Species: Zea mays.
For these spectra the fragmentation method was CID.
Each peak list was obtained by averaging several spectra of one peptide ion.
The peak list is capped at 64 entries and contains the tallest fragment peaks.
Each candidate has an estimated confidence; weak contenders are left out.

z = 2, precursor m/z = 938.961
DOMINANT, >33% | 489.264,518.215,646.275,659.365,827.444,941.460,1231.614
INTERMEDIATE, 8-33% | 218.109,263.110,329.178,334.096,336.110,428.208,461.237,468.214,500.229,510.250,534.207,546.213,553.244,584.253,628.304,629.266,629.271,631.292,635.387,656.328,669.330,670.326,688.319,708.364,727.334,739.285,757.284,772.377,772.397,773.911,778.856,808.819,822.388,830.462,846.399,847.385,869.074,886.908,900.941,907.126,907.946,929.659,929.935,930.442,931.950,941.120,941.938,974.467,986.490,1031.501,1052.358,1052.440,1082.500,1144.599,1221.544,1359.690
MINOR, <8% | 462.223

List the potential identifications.
#1 M[+15.9949]ADLAQSLGM[+15.9949]PAGLGDGLK: 99%

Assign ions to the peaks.
ion	m/z
y(5)	489.26
y(7) +GL	659.37
y(9) +PA	827.44
y(10) +M[+15.9949]	974.47
y(11) +G	1031.50
y(12) +L	1144.60
y(13) +S	1231.61
y(14) +Q	1359.69
y(16) 2+ +LA	772.40
b(3) +M[+15.9949]AD	334.10
b(5) +LA	518.22
b(6) +Q	646.28
b(8) +SL	846.40
b(5)-H2O	500.23
b(6)-NH3	629.27
precursor-H2O 2+	929.94
precursor-NH3 2+	930.44
internal QSL	329.18
internal DLAQ	428.21